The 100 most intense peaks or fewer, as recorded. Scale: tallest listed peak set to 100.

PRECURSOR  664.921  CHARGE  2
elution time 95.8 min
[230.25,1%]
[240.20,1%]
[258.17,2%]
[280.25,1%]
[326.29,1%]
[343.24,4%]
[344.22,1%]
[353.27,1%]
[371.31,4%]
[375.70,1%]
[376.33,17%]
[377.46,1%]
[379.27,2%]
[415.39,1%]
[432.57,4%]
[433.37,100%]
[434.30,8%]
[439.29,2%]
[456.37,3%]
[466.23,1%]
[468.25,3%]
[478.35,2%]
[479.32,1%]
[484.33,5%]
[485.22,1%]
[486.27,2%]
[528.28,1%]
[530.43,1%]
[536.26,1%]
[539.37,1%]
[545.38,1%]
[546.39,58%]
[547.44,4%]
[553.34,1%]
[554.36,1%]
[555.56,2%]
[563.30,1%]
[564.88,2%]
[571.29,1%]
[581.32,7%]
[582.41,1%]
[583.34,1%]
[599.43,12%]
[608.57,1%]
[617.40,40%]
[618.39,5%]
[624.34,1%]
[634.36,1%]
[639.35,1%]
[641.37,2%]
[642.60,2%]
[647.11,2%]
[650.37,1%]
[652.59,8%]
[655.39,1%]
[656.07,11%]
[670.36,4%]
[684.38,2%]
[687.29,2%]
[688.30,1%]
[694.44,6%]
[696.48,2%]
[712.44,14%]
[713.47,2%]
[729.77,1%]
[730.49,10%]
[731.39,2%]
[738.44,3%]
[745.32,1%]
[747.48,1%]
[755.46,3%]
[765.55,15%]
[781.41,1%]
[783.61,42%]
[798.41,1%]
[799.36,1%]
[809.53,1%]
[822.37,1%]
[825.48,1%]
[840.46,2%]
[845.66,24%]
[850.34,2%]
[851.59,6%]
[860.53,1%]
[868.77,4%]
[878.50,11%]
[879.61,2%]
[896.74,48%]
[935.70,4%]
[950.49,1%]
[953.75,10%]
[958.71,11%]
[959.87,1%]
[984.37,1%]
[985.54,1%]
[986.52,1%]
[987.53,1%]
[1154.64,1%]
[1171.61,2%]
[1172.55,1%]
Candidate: LSGLLDLALGK(tmt)
Match confidence: 99%
Competing matches: nothing close
Formula: C58[13C]4H110N13[15N]O17 | Theoretical neutral mass: 1327.8278 Da | Intensity explained: 83% | Bonds covered: 8 of 10 | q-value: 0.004 | Precursor neutral mass: 1327.827 Da | Residues whose order the peaks leave open: L1-S2, G3-L4
Peak annotations:
343.24 → a4
371.31 → b4
376.33 → y1
377.46 → y1 M+1
433.37 → y2
434.30 → y2 M+1
456.37 → a5
484.33 → b5
485.22 → b5 M+1
546.39 → y3
547.44 → y3 M+1
564.88 → y9^2+
581.32 → b6-18
582.41 → b6-18 M+1
599.43 → b6 or y4-18
617.40 → y4
618.39 → y4 M+1
656.07 → parent-18^2+
694.44 → b7-18
712.44 → b7
713.47 → b7 M+1
730.49 → y5
731.39 → y5 M+1
755.46 → a8
765.55 → b8-18
783.61 → b8
845.66 → y6
868.77 → a9
878.50 → b9-18
879.61 → b9-18 M+1
896.74 → b9
935.70 → b10-18
953.75 → b10
958.71 → y7
959.87 → y7 M+1

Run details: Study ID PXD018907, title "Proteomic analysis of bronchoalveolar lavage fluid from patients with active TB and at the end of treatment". The sample under study is from Homo sapiens. The sample: material: bronchoalveolar lavage fluid supernatant; mixed groups: active TB pretreatment and end of treatment in one TMT set; extract: albumin and IgG depleted, C18 StageTip fractionated peptides; fraction: fraction 8. Proteolysis was carried out with trypsin. These are CID spectra acquired on Orbitrap Fusion Lumos. Expect fragment mass errors of up to 0.5 m/z.